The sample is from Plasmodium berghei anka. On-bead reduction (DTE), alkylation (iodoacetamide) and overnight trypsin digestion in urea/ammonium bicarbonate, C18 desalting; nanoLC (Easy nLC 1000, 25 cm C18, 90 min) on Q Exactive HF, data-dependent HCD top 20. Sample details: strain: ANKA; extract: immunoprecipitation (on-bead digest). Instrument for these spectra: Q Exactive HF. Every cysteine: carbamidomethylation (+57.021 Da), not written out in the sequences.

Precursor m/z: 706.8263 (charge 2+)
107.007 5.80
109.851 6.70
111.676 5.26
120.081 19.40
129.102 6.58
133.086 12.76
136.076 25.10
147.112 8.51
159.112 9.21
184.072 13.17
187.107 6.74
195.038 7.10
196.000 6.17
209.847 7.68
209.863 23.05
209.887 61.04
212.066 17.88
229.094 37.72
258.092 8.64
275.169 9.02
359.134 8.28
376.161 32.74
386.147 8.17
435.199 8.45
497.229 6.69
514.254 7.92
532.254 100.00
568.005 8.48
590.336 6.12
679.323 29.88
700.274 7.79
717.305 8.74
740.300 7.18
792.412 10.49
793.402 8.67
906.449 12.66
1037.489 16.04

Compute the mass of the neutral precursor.
Taking the proton mass 1.00728 off the m/z and then multiplying by 2 gives 1411.638 Da.

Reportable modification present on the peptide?
None to report.

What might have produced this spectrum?
NNFMNLFPCQK - very high, 99%

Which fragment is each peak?
532.254 = y4, 229.094 = b2, 376.161 = b3, 679.323 = y5, 120.081 = F immonium, 212.066 = b2-NH3, 1037.489 = y8, 906.449 = y7, 792.412 = y6, 275.169 = y2, 717.305 = b6-NH3, 793.402 = y6 isotope, 258.092 = int. PC, 147.112 = y1, 435.199 = y3, 359.134 = b3-NH3, 386.147 = int. PCQ, 129.102 = y1-H2O

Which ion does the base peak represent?
m/z 532.254: y4, the last 4 residues (PCQK), charge 1+.

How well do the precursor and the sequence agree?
+0.3 ppm, based on a calculated m/z of 706.8261.

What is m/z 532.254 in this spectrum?
Assignment for m/z 532.254: y4, i.e. the last 4 residues (PCQK), charge 1+.